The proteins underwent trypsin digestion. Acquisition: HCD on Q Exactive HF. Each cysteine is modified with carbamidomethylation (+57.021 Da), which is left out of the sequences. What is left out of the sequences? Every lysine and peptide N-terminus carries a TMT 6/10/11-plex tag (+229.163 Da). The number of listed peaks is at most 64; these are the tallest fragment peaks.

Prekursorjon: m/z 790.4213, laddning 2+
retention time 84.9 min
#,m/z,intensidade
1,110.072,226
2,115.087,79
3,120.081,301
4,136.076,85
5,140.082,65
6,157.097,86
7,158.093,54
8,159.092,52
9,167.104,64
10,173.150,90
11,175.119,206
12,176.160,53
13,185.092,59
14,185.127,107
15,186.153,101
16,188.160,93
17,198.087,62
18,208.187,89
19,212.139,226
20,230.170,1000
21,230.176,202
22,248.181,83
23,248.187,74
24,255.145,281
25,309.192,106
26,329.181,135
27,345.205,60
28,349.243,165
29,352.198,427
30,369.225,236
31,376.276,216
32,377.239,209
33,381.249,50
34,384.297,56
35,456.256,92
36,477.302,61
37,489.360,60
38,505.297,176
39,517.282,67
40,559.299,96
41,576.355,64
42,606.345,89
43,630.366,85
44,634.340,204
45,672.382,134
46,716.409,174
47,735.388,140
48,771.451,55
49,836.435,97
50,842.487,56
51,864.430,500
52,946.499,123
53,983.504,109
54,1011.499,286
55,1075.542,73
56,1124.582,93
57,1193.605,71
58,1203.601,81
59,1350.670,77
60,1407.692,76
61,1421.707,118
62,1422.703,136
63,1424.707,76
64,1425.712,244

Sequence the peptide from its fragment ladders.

Precursor at m/z 790.4213 and 2+, hence neutral mass 1578.828 Da.

y series, C-terminal end first, starting from the mass of water plus a proton (19.018):
y1 175.119: +156.101 = R
y3 369.225: +194.106 = possibly P + P
y4 456.256: +87.031 = S
y6 716.409: +260.153 = a gap, perhaps F + L/I
y8 946.499: +230.090 = a gap, perhaps E + T, or M + V
y9 1075.542: +129.043 = E
y10 1203.601: +128.059 = Q
MH+ - last y ion: 376.23 = F with the terminal +229.16

Start at 1.007 (a proton) and follow the b series from the N-terminus:
b1 377.239: +376.232 = F with the terminal +229.16
b2 505.297: +128.058 = Q
b3 634.340: +129.043 = E
b4 735.388: +101.048 = T
b5 864.430: +129.042 = E
b6 1011.499: +147.069 = F
b7 1124.582: +113.083 = L/I

Putting the steps together: FQETEFLS[194.106 Da]R. This is not a full sequence. Leu and Ile weigh the same, so both are written L.

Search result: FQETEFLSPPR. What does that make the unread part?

- PP: calculated 194.106, observed 194.106
Peptide mass: 1578.824 Da (calculated).

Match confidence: high
Assignments: immonium F at 120.081; int SP-CO at 157.097; y1-NH3+ at 158.093; y1+ at 175.119; int SP at 185.092; cleaved tag at 230.170; y2-NH3+ at 255.145; a1+ at 349.243; y3-NH3+ at 352.198; y3+ at 369.225; b1+ at 377.239; y4+ at 456.256; a2+ at 477.302; b2+ at 505.297; a3+ at 606.345; b3+ at 634.340; y6+ at 716.409; b4+ at 735.388; a5+ at 836.435; b5+ at 864.430; y8+ at 946.499; a6+ at 983.504; b6+ at 1011.499; y9+ at 1075.542; b7+ at 1124.582; b8-H2O+ at 1193.605; y10+ at 1203.601